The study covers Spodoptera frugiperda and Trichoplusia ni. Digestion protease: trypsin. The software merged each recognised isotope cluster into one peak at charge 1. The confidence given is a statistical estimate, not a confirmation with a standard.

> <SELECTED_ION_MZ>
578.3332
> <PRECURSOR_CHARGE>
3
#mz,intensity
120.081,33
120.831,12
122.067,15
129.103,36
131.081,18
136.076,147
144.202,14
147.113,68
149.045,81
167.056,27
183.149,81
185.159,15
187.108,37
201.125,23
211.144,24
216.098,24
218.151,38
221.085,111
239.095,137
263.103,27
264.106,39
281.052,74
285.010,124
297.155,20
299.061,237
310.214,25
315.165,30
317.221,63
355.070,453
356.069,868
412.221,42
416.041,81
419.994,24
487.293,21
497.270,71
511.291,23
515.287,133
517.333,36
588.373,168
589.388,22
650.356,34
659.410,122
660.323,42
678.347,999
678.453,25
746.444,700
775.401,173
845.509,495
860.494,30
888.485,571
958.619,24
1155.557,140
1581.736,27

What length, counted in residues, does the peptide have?
Residue count: 17.

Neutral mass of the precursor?
The value is 1731.978 Da, the product of (m/z − 1.00728) and 3.

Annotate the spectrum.
147.113,y1
218.151,y2
317.221,y3
517.333,y5
588.373,y6
659.410,y7
746.444,y8
845.509,y9
315.165,b3
515.287,b5
678.347,b6
775.401,b7
888.485,b8
129.103,y1-H2O
201.125,y2-NH3
297.155,b3-H2O
497.270,b5-H2O
650.356,a6
860.494,a8
183.149,internal-PI-CO
187.108,internal-VS
211.144,internal-PI
310.214,internal-PIV
487.293,internal-IYPI
136.076,imm. Y

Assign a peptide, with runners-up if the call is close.
KADSIYPIVSAASIVAK (confident)

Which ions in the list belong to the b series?
b3, b5, b6, b7 and b8.

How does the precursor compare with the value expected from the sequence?
Compared with the calculated m/z (578.3330), the error amounts to +0.4 ppm.